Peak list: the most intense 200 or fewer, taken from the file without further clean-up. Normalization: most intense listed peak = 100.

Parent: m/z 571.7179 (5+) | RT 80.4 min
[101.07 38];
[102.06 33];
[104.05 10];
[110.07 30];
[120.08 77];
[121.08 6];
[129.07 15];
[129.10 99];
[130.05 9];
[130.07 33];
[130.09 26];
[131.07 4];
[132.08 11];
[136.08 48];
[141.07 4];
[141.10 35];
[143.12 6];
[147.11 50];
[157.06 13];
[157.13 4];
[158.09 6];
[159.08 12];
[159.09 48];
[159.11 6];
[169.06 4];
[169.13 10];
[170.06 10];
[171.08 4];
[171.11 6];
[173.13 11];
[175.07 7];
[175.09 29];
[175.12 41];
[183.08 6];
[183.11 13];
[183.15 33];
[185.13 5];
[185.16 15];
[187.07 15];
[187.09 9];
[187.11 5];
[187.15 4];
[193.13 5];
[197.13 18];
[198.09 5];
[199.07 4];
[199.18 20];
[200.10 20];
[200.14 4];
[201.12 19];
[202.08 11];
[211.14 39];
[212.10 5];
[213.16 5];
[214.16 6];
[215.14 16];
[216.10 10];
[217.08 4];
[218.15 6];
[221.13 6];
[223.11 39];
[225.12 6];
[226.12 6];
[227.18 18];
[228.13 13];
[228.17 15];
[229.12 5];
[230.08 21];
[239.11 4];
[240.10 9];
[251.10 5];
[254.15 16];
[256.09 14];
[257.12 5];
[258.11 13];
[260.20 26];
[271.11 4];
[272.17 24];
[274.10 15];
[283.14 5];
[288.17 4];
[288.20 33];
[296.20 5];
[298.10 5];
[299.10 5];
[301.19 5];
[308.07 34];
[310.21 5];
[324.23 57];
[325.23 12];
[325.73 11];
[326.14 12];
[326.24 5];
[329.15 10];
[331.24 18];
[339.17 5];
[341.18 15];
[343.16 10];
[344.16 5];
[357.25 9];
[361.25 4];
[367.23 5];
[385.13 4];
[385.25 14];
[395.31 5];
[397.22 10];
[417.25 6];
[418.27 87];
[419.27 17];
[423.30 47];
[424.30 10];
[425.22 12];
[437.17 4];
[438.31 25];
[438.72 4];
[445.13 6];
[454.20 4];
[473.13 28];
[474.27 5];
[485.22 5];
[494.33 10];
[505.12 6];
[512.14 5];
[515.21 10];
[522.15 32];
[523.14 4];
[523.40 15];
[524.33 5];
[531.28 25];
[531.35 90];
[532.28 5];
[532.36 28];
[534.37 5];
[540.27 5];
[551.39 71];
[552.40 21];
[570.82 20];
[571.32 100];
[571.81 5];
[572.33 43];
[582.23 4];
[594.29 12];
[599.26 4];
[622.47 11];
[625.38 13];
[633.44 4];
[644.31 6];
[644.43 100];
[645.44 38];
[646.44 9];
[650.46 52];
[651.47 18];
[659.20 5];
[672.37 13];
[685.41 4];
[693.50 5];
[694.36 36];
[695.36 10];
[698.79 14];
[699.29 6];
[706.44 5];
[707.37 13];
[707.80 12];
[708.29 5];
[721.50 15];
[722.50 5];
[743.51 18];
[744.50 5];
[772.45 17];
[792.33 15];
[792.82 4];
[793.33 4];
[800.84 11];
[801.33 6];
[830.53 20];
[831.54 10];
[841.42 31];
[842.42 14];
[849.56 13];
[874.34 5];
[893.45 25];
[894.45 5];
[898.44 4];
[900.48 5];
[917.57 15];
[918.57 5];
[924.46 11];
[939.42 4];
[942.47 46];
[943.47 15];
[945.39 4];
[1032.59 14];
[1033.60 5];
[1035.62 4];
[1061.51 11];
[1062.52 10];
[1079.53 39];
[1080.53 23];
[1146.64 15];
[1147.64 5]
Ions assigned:
147.11 → y_1
260.20 → y_2
331.24 → y_3
418.27 → y_4
531.35 → y_5
644.43 → y_6
743.51 → y_7
830.53 → y_8
917.57 → y_9
1032.59 → y_10
1146.64 → y_11
228.17 → b_2
438.31 → b_4
551.39 → b_5
650.46 → b_6
721.50 → b_7
361.25 → b_7(2+)
849.56 → b_8
1035.62 → b_10
129.10 → y_1-H2O
130.09 → y_1-NH3
201.12 → y_4-NH3(2+)
211.14 → b_2-NH3
534.37 → b_5-NH3
633.44 → b_6-NH3
523.40 → a_5
693.50 → a_7
256.09 → GES-H2O internal
274.10 → GES internal
310.21 → VPI internal
324.23 → PIL internal
326.14 → SQQ-H2O internal
329.15 → AQE internal
343.16 → LND internal
344.16 → SQQ internal
385.25 → IISA internal
423.30 → VPIL internal
494.33 → PILVA internal
101.07 → imm. Q
102.06 → imm. E
325.23 → PIL internal iso1
326.24 → PIL internal iso2
419.27 → y_4 iso1
424.30 → VPIL internal iso1
532.36 → y_5 iso1
552.40 → b_5 iso1
645.44 → y_6 iso1
646.44 → y_6 iso2
651.47 → b_6 iso1
722.50 → b_7 iso1
831.54 → y_8 iso1
918.57 → y_9 iso1
1147.64 → y_11 iso1
Candidate: KVPILVAQEGESSQQLNDSSVIISALK isolated at M+1
Posterior probability: 90%
Mods: none
Elemental formula: C124H213N33O43
Monoisotopic mass: 2852.5495 Da
Bonds covered: 18 of 26
Protein: Prostaglandin E synthase 2 (PTGES2, Q9H7Z7)
Position in protein: 147-173

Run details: The sample under study is from Homo sapiens. Sample details: material: kidney tissue; method: LC-MS/MS, Q Exactive HF. Peptides were generated by digestion with trypsin. Fragment ions were generated by HCD.